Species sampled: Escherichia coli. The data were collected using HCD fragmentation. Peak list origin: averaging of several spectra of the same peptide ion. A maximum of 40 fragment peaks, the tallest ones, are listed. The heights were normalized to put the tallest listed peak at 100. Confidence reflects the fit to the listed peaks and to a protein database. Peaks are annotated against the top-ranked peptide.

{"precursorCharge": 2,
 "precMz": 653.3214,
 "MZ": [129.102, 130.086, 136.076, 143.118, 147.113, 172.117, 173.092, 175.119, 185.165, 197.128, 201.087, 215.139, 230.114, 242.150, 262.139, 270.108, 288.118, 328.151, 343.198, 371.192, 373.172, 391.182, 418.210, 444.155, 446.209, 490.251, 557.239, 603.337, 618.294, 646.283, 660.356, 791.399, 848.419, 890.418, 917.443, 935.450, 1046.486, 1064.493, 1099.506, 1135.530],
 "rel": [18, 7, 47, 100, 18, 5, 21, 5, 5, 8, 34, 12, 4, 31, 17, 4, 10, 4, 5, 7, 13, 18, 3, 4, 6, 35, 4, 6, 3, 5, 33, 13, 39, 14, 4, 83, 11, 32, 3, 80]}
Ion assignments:
m/z 147.113: y1
m/z 262.139: y2
m/z 391.182: y3
m/z 490.251: y4
m/z 603.337: y5
m/z 660.356: y6
m/z 791.399: y7
m/z 848.419: y8
m/z 935.450: y9
m/z 1064.493: y10
m/z 1135.530: y11
m/z 242.150: b3
m/z 371.192: b4
m/z 646.283: b7
m/z 129.102: y1-H2O
m/z 130.086: y1-NH3
m/z 373.172: y3-H2O
m/z 917.443: y9-H2O
m/z 1046.486: y10-H2O
m/z 143.118: a2
m/z 343.198: a4
m/z 618.294: a7
m/z 173.092: int AE-CO
m/z 201.087: int AE
m/z 270.108: int AES-H2O
m/z 288.118: int AES
Candidate: AVAESGMGIVEDK
How sure: very high, 99%
Also possible: none close
Mods: none
Chemical formula: C54H92N14O21S
Monoisotopic mass: 1304.6282 Da
Matched intensity: 84%
From protein: Bifunctional aldehyde-alcohol dehydrogenase AdhE (adhE, P0A9Q7)
Position in protein: 53-65
Protein's organism: Escherichia coli
Order taken from the database: A1-V2